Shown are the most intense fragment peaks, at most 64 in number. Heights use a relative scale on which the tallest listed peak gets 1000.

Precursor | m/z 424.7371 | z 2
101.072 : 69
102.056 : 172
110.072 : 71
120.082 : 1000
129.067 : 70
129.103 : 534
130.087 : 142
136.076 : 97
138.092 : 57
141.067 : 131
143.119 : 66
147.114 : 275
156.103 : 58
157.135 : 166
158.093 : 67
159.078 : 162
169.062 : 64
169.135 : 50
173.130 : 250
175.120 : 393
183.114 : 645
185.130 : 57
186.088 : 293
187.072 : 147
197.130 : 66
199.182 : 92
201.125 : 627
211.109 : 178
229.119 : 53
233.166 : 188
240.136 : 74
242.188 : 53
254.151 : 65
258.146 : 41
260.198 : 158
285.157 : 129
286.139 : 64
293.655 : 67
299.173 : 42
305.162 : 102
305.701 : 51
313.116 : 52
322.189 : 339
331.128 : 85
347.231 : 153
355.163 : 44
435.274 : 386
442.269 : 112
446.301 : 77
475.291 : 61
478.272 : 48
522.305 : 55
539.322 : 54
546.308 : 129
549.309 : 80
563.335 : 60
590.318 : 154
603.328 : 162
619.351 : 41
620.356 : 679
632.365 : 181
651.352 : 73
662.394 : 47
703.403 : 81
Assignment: EVGQIFR
Conf.: 0.99
PTMs: none; Elemental formula: C38H61N11O11; Calculated monoisotopic mass: 847.4552 Da; Protein match: Uncharacterized protein (CAALFM_C102650WA, A0A1D8PCU5); Position in protein: 44-50; Stretches of unproven order: E1-V2
Fragment assignments:
101.072  imm(Q)
102.056  a1
120.082  imm(F)
158.093  y1-NH3
175.120  y1
186.088  internal-GQ
201.125  a2
211.109  b2-H2O
229.119  b2
258.146  a3
285.157  internal-VGQ
286.139  b3
299.173  internal-GQI
305.162  y2-NH3
322.189  y2
435.274  y3
546.308  y4-NH3
563.335  y4
603.328  y5-NH3
620.356  y5
Looks chimeric with: ALKEPVGEVSLK (3+, m/z 423.92): y1 147.114, b2 185.130, y2 260.198, y3 347.231, b4 442.269, y4 446.301, b5 539.322, y6 632.365

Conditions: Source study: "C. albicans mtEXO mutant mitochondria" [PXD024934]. The sample was sourced from Candida albicans. Sample details: material: isolated mitochondria; extract: FASP trypsin digest. The proteins were cleaved with trypsin. Spectra were acquired by HCD fragmentation; the instrument was LTQ Orbitrap Elite.